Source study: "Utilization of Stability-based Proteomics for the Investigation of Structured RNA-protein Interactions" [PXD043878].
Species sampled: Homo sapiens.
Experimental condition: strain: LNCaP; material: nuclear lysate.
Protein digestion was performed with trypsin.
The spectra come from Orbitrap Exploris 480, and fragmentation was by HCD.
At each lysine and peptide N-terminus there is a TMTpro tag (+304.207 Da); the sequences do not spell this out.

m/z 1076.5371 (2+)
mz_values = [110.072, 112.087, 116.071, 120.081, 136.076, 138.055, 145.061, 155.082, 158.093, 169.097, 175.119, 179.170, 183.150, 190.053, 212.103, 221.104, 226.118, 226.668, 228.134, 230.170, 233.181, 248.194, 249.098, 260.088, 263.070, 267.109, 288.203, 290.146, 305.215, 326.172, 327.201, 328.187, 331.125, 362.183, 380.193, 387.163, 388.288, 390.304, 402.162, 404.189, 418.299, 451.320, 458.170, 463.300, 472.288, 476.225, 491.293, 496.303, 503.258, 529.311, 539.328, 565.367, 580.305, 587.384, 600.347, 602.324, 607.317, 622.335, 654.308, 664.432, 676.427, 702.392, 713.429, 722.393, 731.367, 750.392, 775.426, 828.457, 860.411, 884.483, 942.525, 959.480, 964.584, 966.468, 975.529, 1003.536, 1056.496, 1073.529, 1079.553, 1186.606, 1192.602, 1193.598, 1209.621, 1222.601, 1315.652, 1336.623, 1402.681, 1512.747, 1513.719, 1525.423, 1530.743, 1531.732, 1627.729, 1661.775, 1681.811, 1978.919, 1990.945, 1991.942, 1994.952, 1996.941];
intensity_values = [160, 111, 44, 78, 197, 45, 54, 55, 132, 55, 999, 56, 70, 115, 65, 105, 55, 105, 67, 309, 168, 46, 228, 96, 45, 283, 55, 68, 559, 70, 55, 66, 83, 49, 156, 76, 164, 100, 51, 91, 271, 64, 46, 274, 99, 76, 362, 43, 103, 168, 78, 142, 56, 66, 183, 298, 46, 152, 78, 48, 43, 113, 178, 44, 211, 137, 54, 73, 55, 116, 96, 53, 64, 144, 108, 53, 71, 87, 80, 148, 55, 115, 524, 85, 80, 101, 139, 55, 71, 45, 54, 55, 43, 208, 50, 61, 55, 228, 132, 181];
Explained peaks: y1 175.12, y2 290.15, y3 404.19, y4 503.26, y5 602.32, y6 731.37, y7 860.41, y8 959.48, y9 1073.53, y10 1186.61, y11 1315.65, y12 1402.68, y13 1530.74, y14 1661.78, b1 491.29, b2 622.34, b3 750.39, b5 966.47, b6 1079.55, b7 1193.60, y1-NH3 158.09, y3-NH3 387.16, y9-NH3 1056.50, y13-NH3 1513.72, a1 463.30, a3 722.39, internal LNV 327.20, internal EVV 328.19, imm. R-NH3 112.09, cleaved tag 305.22
Candidate sequences:
1. WMQSELNVEEVVNDR | almost certain, 99%
Modifications: only the fixed ones; Chemical formula: C86[13C]7H147N23[15N]2O31S; Calculated monoisotopic mass: 2151.0591 Da; Bond coverage: 14 of 14; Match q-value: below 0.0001; Protein match: Protein MIX23 (MIX23, Q4VC31); Position in protein: 111-125; Protein's organism: Homo sapiens; Precursor neutral mass: 2151.060 Da; Order not shown by the fragments: none